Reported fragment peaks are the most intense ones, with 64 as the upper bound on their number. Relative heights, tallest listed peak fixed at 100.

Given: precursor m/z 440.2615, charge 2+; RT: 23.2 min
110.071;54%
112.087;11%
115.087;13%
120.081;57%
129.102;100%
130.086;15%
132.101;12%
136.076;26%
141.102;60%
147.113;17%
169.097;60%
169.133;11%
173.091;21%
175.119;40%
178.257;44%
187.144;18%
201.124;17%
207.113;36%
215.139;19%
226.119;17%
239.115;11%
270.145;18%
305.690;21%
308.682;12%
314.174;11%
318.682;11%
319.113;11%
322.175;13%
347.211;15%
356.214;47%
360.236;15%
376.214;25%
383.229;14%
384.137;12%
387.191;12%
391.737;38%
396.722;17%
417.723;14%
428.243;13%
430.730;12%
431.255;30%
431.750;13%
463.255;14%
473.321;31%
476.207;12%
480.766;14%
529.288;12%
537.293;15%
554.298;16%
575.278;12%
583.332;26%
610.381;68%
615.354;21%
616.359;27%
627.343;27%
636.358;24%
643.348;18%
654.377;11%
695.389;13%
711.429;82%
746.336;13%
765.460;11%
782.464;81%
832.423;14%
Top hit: PATHIRGK - near certain
PTMs: none
Formula: C38H66N14O10
Assigned peaks: 110.071: imm(H); 112.087: imm(R-NH3); 129.102: y1-H2O; 130.086: y1-NH3; 141.102: a2; 147.113: y1; 169.097: b2; 173.091: internal AT; 239.115: internal TH; 270.145: b3; 305.690: y5^2+; 347.211: y6-H2O^2+; 356.214: y6^2+; 360.236: y3; 383.229: y7-NH3^2+; 391.737: y7^2+; 431.255: precursor-H2O^2+; 431.750: precursor-NH3^2+; 473.321: y4; 610.381: y5; 711.429: y6; 782.464: y7

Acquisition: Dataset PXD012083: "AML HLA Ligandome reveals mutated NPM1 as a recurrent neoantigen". Source organism: Homo sapiens. Conditions of this sample: clinical group: acute myeloid leukemia; extract: HLA-bound peptides (immunoprecipitation). Digestion enzyme: none used. Fragmentation by HCD.